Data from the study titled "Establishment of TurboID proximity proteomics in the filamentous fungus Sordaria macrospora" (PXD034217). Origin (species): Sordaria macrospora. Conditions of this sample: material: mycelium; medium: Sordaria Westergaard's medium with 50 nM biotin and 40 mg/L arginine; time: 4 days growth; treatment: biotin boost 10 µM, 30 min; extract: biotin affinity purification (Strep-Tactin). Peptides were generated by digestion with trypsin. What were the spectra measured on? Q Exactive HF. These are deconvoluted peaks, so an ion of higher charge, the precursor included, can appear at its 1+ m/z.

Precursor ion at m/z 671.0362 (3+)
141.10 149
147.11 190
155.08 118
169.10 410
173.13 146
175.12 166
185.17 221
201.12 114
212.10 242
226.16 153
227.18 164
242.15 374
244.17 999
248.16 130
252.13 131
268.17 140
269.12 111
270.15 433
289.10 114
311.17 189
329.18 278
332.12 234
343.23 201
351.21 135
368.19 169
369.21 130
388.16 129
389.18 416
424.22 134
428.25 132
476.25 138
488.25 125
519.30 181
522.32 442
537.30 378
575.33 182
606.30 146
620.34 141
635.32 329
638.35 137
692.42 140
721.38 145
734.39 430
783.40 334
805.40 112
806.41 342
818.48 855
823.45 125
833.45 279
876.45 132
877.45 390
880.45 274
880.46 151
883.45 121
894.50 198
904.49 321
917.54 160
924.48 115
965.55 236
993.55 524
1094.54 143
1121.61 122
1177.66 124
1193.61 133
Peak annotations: 147.11 y1 +K, 244.17 y2 +P, 343.23 y3 +V, 818.48 y7, 917.54 y8 +V, 169.10 b2 +PA, 270.15 b3 +T, 424.22 b5 +PG, 537.30 b6 +L, 638.35 b7 +T, 883.45 b10 +TSG, 1094.54 b12 +PN, 1193.61 b13 +V, 226.16 y2-H2O, 252.13 b3-H2O, 519.30 b6-H2O, 620.34 b7-H2O, 721.38 b8-H2O, 141.10 a2, 242.15 a3, 268.17 int. PGL, 269.12 int. GPN, 311.17 int. PNV, 329.18 int. SLQ, 368.19 int. GPNV, 369.21 int. TPGL, 428.25 int. SLQV
Match: PATPGLTTSGPNVFSLQVPK [confident]
Modified residues: none; Precursor error: +4.1 ppm; Intensity explained: 46%; Backbone bonds with an ion: 11 of 19; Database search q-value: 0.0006; Species: Sordaria macrospora; Order not fixed by the main ion series: P1-A2, P4-G5, T8-G10, P11-N12, F14-Q17